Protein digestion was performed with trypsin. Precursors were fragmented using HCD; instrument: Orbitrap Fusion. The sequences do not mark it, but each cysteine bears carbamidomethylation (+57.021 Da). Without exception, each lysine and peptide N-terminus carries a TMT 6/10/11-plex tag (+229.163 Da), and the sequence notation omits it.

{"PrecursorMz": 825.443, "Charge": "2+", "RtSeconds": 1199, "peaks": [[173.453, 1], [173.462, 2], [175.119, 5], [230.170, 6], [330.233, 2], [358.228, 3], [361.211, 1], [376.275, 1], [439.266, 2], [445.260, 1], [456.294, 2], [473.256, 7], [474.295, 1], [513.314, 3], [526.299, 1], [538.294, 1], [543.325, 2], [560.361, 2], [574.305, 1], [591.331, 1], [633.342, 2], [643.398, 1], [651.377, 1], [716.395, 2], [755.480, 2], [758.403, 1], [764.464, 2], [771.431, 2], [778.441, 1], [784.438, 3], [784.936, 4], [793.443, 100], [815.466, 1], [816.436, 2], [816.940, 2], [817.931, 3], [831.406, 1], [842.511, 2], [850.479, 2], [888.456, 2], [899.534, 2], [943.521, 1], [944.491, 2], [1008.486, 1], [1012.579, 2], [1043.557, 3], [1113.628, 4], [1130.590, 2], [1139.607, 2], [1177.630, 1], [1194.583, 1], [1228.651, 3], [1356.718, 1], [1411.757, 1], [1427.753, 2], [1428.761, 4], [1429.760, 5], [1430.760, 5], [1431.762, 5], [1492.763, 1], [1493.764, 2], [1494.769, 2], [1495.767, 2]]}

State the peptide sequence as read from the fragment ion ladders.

With a charge of 2+, the precursor at m/z 825.443 amounts to 1648.871 Da as a neutral molecule.

y ladder, starting at 19.018 for water plus a proton, read from the C-terminus:
y1 175.119: +156.101 = R
y ion 456.294: +281.175 = a stretch that the mass alone does not identify
y ion 543.325: +87.031 = S
y ion 755.480: +212.155 = a mass that would fit L/I + V
y ion 842.511: +87.031 = S
y ion 1177.630: +335.119 = a stretch that the mass alone does not identify
From the final y ion to the full peptide (MH+): 472.25 = a mass that would fit D + Q, or E + N, or G + W, after taking off the terminal +229.16

b ladder from the N-terminus, baseline proton = 1.007:
b1 358.228: +357.221 = Q with the terminal +229.16
b2 473.256: +115.028 = D
b3 574.305: +101.049 = T
b ion 1008.486: +434.181 = a stretch that the mass alone does not identify
b ion 1194.583: +186.097 = a mass that would fit W, or S + V

Given the precursor mass, the b ion at 574.305 and the y ion at 842.511 break bonds that are 234.07 apart: a mass that would fit M(+15.99) + S
Given the precursor mass, the b ion at 1008.486 and the y ion at 755.480 break bonds that are 113.08 apart: L/I
Given the precursor mass, the b ion at 1008.486 and the y ion at 543.325 break bonds that are 99.07 apart: V

These singly charged ions give only part of the sequence: QDT[234.07 Da]SLVS[281.175 Da]R. Leu and Ile weigh the same, so both are written L.

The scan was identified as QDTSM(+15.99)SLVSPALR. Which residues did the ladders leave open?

SM(+15.99) weighs 234.067, for the gap of 234.07.
PAL weighs 281.174, for the gap of 281.175.
Whole peptide: calculated 1648.866 Da, measured 1648.871.

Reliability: 0.99
Assignments:
175.119  y1
456.294  y4
543.325  y5
755.480  y7
842.511  y8
1177.630  y11
358.228  b1
473.256  b2
574.305  b3
1008.486  b7
1194.583  b9
439.266  y4-NH3
526.299  y5-NH3
1012.579  y10-CH4SO
1113.628  y11-CH4SO
1228.651  y12-CH4SO
831.406  b6-CH4SO
944.491  b7-CH4SO
1043.557  b8-CH4SO
1130.590  b9-CH4SO
1411.757  b12-CH4SO
330.233  a1
445.260  a2
793.443  prec-CH4SO++
816.436  prec-H2O++
230.170  cleaved tag
816.940  prec-H2O++ 13C
Probable co-eluting peptide: MLQNVQM(+15.99)PSK [z=2] - y1 376.275, b2 474.295, y3 560.361, b4 716.395, b5 815.466, b6 943.521